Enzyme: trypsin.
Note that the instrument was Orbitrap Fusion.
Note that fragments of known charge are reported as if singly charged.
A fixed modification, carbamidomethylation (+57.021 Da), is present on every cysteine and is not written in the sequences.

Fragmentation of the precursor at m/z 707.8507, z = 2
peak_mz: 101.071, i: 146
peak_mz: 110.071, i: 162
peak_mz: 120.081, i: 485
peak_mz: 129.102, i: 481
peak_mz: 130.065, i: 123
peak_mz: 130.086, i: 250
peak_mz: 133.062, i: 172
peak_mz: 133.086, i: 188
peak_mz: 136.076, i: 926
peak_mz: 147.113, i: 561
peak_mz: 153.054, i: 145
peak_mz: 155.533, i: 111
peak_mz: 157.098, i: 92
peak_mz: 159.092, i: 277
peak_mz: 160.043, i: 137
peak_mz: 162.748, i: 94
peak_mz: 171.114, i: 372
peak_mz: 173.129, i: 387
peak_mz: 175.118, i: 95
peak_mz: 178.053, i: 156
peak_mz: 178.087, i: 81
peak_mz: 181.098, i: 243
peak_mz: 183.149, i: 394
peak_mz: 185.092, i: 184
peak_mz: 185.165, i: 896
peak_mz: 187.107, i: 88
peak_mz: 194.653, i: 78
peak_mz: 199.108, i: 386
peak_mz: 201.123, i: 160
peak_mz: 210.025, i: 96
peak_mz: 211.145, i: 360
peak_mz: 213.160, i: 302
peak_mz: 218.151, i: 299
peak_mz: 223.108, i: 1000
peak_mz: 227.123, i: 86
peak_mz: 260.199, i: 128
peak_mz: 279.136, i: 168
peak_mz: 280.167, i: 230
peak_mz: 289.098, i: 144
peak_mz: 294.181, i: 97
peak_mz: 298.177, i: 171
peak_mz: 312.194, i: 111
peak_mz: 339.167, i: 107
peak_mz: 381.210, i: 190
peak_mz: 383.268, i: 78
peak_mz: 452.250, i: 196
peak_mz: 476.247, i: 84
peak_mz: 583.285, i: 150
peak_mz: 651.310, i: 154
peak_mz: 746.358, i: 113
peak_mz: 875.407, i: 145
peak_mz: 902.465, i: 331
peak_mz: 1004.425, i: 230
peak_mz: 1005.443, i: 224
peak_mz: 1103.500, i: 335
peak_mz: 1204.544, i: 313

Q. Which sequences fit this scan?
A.
#1 LPTVEEYMAYAK [confident]

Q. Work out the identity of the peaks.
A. 147.113 is y1 | 218.151 is y2 | 381.210 is y3 | 452.250 is y4 | 583.285 is y5 | 746.358 is y6 | 875.407 is y7 | 1004.425 is y8 | 1103.500 is y9 | 1204.544 is y10 | 651.310 is y11(2+) | 211.145 is b2 | 312.194 is b3 | 129.102 is y1-H2O | 130.086 is y1-NH3 | 201.123 is y2-NH3 | 294.181 is b3-H2O | 183.149 is a2 | 280.167 is internal PTV-H2O | 298.177 is internal PTV | 136.076 is immonium Y

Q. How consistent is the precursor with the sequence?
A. That is an error of +1.3 ppm, since the calculated m/z is 707.8498.

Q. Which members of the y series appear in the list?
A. y1, y2, y3, y4, y5, y6, y7, y8, y9, y10 and y11.

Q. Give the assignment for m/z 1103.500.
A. The peak at m/z 1103.500 belongs to y9, i.e. the last 9 residues (VEEYMAYAK), charge 1+.